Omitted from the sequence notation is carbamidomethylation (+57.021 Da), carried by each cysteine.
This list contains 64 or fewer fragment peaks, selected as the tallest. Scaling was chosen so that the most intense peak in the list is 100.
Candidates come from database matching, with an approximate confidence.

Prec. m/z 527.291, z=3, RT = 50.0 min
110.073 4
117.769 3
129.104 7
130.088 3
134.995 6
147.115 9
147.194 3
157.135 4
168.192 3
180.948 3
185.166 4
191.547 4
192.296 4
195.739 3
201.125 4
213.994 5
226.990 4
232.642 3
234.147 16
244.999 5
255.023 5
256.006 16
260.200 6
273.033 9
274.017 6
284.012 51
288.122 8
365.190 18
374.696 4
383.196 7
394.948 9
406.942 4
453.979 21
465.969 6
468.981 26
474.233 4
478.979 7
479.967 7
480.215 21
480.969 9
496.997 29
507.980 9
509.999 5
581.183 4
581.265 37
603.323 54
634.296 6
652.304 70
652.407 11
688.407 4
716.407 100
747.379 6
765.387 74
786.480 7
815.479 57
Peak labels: 129.104 is y1-H2O | 130.088 is y1-NH3 | 147.115 is y1 | 234.147 is y2 | 288.122 is internal ATD | 365.190 is y3 | 383.196 is y7 2+ | 480.215 is y4 | 581.265 is y5 | 603.323 is b5 | 634.296 is y6-H2O | 652.304 is y6 | 652.407 is b6-CH4SO | 716.407 is b6 | 747.379 is y7-H2O | 765.387 is y7 | 815.479 is b7
Top hit: KM[Oxidation]VIDIVLATDMSK, 0.99
PTMs: oxidation on M2; Elemental formula: C68H122N16O22S2; Monoisotopic mass: 1578.8361 Da; Cleavages seen: 9 of 13; Source protein: 3',5'-cyclic-AMP phosphodiesterase 4D (PDE4D, Q08499); Taxon: Homo sapiens; Measured neutral mass: 1578.851 Da; Order not shown by the fragments: K1-D5

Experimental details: The biological source of the sample is Homo sapiens. Cleavage enzyme: trypsin. The spectra were recorded with HCD fragmentation.